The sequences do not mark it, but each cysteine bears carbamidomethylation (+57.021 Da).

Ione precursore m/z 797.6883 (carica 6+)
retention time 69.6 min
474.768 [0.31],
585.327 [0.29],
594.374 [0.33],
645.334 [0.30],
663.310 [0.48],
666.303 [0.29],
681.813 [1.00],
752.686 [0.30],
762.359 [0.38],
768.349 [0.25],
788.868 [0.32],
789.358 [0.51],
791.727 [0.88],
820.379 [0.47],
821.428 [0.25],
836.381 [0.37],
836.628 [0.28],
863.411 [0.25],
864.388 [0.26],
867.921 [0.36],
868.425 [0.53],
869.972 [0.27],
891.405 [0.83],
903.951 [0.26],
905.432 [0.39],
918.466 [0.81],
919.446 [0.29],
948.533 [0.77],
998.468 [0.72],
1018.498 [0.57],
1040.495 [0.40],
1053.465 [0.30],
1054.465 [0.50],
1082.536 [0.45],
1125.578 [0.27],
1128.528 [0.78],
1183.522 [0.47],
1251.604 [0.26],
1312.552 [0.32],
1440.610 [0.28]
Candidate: YEDRVPMYEEQWSYYDDKQPYPSRPPFDNQHSQDLDSR (prob. 0.60); else anything else (prob. 0.40)
Precursor neutral mass: 4780.086 Da
Interpreted peaks:
474.768 [0.31] (?),
585.327 [0.29] (?),
594.374 [0.33] (?),
645.334 [0.30] (?),
663.310 [0.48] (b5),
666.303 [0.29] (?),
681.813 [1.00] (?),
752.686 [0.30] (y19^3),
762.359 [0.38] (?),
768.349 [0.25] (?),
788.868 [0.32] (?),
789.358 [0.51] (?),
791.727 [0.88] (?),
820.379 [0.47] (y7),
821.428 [0.25] (?),
836.381 [0.37] (?),
836.628 [0.28] (?),
863.411 [0.25] (a7),
864.388 [0.26] (?),
867.921 [0.36] (?),
868.425 [0.53] (?),
869.972 [0.27] (?),
891.405 [0.83] (b7),
903.951 [0.26] (?),
905.432 [0.39] (?),
918.466 [0.81] (?),
919.446 [0.29] (?),
948.533 [0.77] (?),
998.468 [0.72] (y17^2),
1018.498 [0.57] (?),
1040.495 [0.40] (?),
1053.465 [0.30] (?),
1054.465 [0.50] (b8),
1082.536 [0.45] (?),
1125.578 [0.27] (?),
1128.528 [0.78] (y19^2),
1183.522 [0.47] (?),
1251.604 [0.26] (?),
1312.552 [0.32] (b10),
1440.610 [0.28] (b11)

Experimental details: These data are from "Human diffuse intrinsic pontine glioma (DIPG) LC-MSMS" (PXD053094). Organism(s): Homo sapiens. Sample conditions: material: anti-Flag immunoprecipitate from whole-cell lysate; extract: Flag affinity pull-down, SDS-PAGE gel bands. The sample was digested using trypsin. Precursors were fragmented using HCD; instrument: Q Exactive HF.